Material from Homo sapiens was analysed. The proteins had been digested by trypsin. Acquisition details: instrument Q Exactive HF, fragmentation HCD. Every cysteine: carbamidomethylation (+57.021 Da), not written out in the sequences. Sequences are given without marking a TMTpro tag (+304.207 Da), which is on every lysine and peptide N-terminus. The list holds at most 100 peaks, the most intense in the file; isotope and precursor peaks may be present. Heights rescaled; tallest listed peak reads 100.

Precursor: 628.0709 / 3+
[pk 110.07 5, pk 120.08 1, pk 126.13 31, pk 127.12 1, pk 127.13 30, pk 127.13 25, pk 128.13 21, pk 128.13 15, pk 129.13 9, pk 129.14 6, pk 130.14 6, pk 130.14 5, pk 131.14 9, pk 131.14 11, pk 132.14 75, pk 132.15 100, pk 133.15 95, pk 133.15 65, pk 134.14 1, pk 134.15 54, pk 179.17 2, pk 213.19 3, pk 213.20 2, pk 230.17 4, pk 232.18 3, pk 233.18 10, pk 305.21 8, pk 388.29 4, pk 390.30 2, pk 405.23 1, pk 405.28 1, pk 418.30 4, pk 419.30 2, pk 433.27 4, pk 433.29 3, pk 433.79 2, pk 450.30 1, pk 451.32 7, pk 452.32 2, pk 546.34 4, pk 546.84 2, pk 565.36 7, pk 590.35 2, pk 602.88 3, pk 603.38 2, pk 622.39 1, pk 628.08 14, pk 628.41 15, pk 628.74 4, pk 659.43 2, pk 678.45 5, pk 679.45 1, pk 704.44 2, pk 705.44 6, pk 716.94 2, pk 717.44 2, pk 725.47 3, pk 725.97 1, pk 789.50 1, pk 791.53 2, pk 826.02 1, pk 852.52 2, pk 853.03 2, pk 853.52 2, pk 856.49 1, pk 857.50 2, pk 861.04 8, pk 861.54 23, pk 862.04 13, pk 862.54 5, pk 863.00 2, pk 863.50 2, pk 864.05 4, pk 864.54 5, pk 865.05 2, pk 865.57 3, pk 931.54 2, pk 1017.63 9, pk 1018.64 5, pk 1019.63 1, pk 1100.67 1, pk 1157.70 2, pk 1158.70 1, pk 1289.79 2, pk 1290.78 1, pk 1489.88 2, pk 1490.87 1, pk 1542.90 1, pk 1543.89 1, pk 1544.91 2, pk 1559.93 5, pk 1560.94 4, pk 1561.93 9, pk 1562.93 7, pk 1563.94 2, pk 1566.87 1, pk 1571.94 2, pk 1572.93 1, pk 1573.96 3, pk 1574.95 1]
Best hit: QKPELLNK
Estimated confidence: 0.99
Chemical formula: C67[13C]21H151N15[15N]6O22; Monoisotopic mass: 1881.1869 Da; Precursor error: +2.1 ppm; Source protein: FACT complex subunit SPT16 (SUPT16H, Q9Y5B9); Stretches of unproven order: P3-E4
Fragment assignments: tag reporter 126.13 | tag reporter 127.12 | tag reporter 127.13 | tag reporter 127.13 | tag reporter 128.13 | tag reporter 128.13 | tag reporter 129.13 | tag reporter 129.14 | tag reporter 130.14 | tag reporter 130.14 | tag reporter 131.14 | tag reporter 131.14 | tag reporter 132.14 | tag reporter 132.15 | tag reporter 133.15 | tag reporter 133.15 | tag reporter 134.14 | tag reporter 134.15 | tag ion 305.21 | a1 405.28 | b1 433.27 | b2++ 433.29 | b2++ M+1 433.79 | y1 451.32 | y1 M+1 452.32 | b4++ 546.34 | b4++ M+1 546.84 | y2 565.36 | b5++ 602.88 | b5++ M+1 603.38 | precursor-NH3+++ 622.39 | b6++ 659.43 | y3 678.45 | y3 M+1 679.45 | y7++ 725.47 | y7++ M+1 725.97 | y4 791.53 | b2 865.57 | y6 1017.63 | y6 M+1 1018.64 | y6 M+2 1019.63